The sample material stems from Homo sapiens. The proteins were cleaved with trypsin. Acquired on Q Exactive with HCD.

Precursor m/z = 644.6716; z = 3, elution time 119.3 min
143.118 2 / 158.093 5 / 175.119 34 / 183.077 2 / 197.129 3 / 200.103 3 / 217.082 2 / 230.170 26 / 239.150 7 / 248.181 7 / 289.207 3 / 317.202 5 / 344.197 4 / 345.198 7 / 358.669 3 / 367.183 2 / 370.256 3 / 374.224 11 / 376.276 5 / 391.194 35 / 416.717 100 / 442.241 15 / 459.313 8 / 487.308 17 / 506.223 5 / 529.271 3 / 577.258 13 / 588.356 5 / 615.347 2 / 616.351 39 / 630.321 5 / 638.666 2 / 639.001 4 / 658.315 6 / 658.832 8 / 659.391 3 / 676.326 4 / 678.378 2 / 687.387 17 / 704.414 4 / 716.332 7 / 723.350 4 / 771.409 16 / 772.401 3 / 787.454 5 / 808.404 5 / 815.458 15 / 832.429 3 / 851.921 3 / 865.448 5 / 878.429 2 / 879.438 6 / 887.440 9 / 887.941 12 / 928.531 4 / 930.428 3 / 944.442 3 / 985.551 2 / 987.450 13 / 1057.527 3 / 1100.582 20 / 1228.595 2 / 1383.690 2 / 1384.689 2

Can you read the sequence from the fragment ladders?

Precursor at m/z 644.6716 and 3+, hence neutral mass 1930.993 Da.

y ladder (C-terminus first), start = water + proton (19.018):
y1 175.119: +156.101 = R
y3 391.194: +216.075 = a gap that could be D + T, or E + S
y4 506.223: +115.029 = D
y5 577.258: +71.035 = A
y7 832.429: +255.171 = a gap that could be R + V
What remains between the final y ion and the whole peptide (MH+)? 1099.57 = an unresolved gap

b ions: N-terminus first, starting mass one proton (1.007):
b1 317.202: +316.195 = S with the terminal +229.16
b2 374.224: +57.022 = G
b3 487.308: +113.084 = L/I
b4 616.351: +129.043 = E
b5 687.387: +71.036 = A
b7 928.531: +241.144 = a gap that could be L/I + Q
b8 985.551: +57.020 = G
b9 1100.582: +115.031 = D

Partial sequence: (tmt)-SGLEA[241.144 Da]GD[255.171 Da]AD[216.075 Da]R. Mass does not tell L from I, so L stands for either.

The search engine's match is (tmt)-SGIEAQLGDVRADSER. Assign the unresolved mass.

241.144 = QL (calculated 241.143)
255.171 = VR (calculated 255.170)
216.075 = SE (calculated 216.075)
Calculated mass 1930.991 Da; observed 1930.993 Da.

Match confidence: 0.99
Annotated peaks: 158.093: y1-NH3; 175.119: y1; 200.103: int. AQ; 217.082: int. SE; 230.170: intact tag; 289.207: a1; 317.202: b1; 358.669: y6-NH3^2+; 367.183: y6^2+; 374.224: b2; 391.194: y3; 416.717: y7^2+; 442.241: int. DVRA; 459.313: a3; 487.308: b3; 506.223: y4; 577.258: y5; 588.356: a4; 616.351: b4; 638.666: parent-H2O^3+; 639.001: parent-NH3^3+; 658.832: y12^2+; 659.391: a5; 678.378: b11^2+; 687.387: b5; 716.332: y6-NH3; 723.350: y13^2+; 771.409: b13^2+; 808.404: y15^2+; 832.429: y7; 928.531: b7; 930.428: y8-NH3; 985.551: b8; 987.450: y9-NH3; 1100.582: b9; 1228.595: y11-NH3